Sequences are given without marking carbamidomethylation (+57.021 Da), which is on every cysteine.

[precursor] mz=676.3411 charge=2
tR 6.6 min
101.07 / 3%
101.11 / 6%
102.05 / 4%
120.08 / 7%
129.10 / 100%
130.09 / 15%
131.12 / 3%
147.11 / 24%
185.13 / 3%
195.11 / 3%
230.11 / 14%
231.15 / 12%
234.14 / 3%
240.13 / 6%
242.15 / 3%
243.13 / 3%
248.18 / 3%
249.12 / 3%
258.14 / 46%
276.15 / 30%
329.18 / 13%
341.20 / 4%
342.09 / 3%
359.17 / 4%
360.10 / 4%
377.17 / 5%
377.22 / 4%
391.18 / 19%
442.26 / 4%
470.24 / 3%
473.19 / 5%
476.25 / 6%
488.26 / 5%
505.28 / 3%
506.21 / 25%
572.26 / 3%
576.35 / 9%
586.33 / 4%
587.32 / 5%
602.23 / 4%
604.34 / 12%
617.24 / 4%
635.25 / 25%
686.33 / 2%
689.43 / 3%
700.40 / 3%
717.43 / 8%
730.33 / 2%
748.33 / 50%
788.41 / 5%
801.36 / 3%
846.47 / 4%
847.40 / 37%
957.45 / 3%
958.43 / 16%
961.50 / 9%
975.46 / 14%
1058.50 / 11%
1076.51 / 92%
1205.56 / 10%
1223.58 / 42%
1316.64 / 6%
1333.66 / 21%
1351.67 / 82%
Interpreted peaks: 147.11 = y1, 276.15 = y2, 391.18 = y3, 506.21 = y4, 635.25 = y5, 748.33 = y6, 847.40 = y7, 975.46 = y8, 1223.58 = y10, 377.22 = b3, 505.28 = b4, 604.34 = b5, 717.43 = b6, 846.47 = b7, 961.50 = b8, 1205.56 = b10, 129.10 = y1-H2O, 130.09 = y1-NH3, 258.14 = y2-H2O, 617.24 = y5-H2O, 957.45 = y8-H2O, 958.43 = y8-NH3, 586.33 = b5-H2O, 587.32 = b5-NH3, 700.40 = b6-NH3, 101.11 = a1, 248.18 = a2, 576.35 = a5, 689.43 = a6, 1351.67 = p, 230.11 = int(TQ), 243.13 = int(LE), 249.12 = int(FT), 329.18 = int(TQV), 342.09 = int(EDD-H2O), 360.10 = int(EDD), 442.26 = int(TQVL), 473.19 = int(LEDD), 476.25 = int(FTQV), 101.07 = Q immonium, 102.05 = E immonium, 120.08 = F immonium
Potential peptides:
1) KFTQVLEDDEK	very strong
Modified residues: none
Molecular formula: C59H94N14O22
Precursor mass error: +0.7 ppm
Cleavages seen: 9 of 10
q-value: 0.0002
Observed mass: 1350.668 Da
Stretches of unproven order: F2-T3

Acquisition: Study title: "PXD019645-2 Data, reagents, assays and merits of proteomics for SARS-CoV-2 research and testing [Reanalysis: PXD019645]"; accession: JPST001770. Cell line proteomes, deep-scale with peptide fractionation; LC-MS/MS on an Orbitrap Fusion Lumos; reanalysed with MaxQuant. Peptides were produced with trypsin as the protease. Instrument of acquisition: Orbitrap Fusion Lumos.